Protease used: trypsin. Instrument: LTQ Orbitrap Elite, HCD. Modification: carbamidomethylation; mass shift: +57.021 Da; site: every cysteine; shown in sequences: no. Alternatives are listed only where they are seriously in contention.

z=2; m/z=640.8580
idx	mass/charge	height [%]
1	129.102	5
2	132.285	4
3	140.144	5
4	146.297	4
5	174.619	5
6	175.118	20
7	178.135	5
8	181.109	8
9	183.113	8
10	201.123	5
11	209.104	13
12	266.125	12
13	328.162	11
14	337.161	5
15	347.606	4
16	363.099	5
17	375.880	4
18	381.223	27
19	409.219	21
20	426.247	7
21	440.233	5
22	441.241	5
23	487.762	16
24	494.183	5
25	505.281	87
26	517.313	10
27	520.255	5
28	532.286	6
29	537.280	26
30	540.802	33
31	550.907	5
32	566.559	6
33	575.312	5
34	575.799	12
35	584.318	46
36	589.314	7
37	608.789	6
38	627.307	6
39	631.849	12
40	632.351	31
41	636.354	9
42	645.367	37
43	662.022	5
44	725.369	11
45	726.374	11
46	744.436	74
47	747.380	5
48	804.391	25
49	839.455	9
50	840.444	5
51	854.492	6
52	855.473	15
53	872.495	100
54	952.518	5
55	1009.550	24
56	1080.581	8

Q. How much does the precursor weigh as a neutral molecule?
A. Using (m/z − 1.00728) × 2, the mass is 1279.701 Da.

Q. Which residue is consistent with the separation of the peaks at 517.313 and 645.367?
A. The difference is 128.054, which corresponds to glutamine (Q), residue mass 128.059.

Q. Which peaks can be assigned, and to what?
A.
- y1, 175.118
- int. AH-CO, 181.109
- b2-H2O, 183.113
- b2, 201.123
- int. AH, 209.104
- int. HQ, 266.125
- int. AHQ, 337.161
- a4, 381.223
- b4, 409.219
- y8++, 505.281
- y4, 517.313
- b5-NH3, 520.255
- y9-NH3++, 532.286
- b5, 537.280
- y9++, 540.802
- y10-H2O++, 575.312
- y10-NH3++, 575.799
- y10++, 584.318
- precursor-H2O++, 631.849
- precursor-NH3++, 632.351
- b6, 636.354
- y5, 645.367
- y6, 744.436
- b7-NH3, 747.380
- y7-H2O, 854.492
- y7-NH3, 855.473
- y7, 872.495
- y8, 1009.550
- y9, 1080.581

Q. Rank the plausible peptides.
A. LSAHQVQQTLR (99%)

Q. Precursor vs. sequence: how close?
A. Calculation gives m/z 640.8571, hence an error of +1.4 ppm.

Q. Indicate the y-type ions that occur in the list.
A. y1, y4, y5, y6, y7, y8, y9 and y10.

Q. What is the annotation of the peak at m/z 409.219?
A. The signal at m/z 409.219 corresponds to b4, namely the first 4 residues (LSAH), charge 1+.

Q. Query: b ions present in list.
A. b2, b4, b5 and b6.